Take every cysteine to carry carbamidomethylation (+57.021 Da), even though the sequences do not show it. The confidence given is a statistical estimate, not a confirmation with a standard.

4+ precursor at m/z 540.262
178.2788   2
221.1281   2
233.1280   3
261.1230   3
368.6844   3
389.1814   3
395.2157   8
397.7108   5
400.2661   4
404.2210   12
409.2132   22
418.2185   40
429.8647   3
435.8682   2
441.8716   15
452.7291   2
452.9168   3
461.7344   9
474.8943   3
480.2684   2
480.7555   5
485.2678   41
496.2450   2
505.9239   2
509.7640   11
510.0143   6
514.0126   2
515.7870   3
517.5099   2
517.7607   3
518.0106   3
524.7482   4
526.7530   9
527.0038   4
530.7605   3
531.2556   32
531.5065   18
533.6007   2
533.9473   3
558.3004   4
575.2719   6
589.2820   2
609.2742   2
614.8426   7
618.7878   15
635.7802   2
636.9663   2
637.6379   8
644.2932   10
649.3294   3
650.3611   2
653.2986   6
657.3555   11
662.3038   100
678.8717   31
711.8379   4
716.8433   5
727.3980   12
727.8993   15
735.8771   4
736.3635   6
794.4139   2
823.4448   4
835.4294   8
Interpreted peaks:
  524.75 y(9)²⁺
  575.27 y(10)²⁺ +T
  618.79 y(11)²⁺ +S
  662.30 y(12)²⁺ +S
  441.87 y(12)³⁺
  711.84 y(13)²⁺ +V
  474.89 y(13)³⁺
  649.33 b(5)
  736.36 b(6) +S
  368.68 b(6)²⁺
  835.43 b(7) +V
  418.22 b(7)²⁺
  461.73 b(8)²⁺ +S
  653.30 y(12)-H2O²⁺
  409.21 b(7)-H2O²⁺
  452.73 b(8)-H2O²⁺
  496.25 b(9)-H2O²⁺
Proposed peptides:
#1 TRLYDSVSSTDGEDSLERK (90%)
Share of listed intensity explained: 43%; Bond coverage: 6 of 18; Protein: Neurabin-1 (Ppp1r9a, H3BJD6); Protein positions: 902-920; Organism: Mus musculus; Measured neutral mass: 2157.019 Da; Order taken from the database: T1-D5, D11-K19

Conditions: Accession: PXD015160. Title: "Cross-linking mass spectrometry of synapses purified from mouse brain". Sample species: Mus musculus. enzyme=trypsin. Acquisition: CID on LTQ Orbitrap.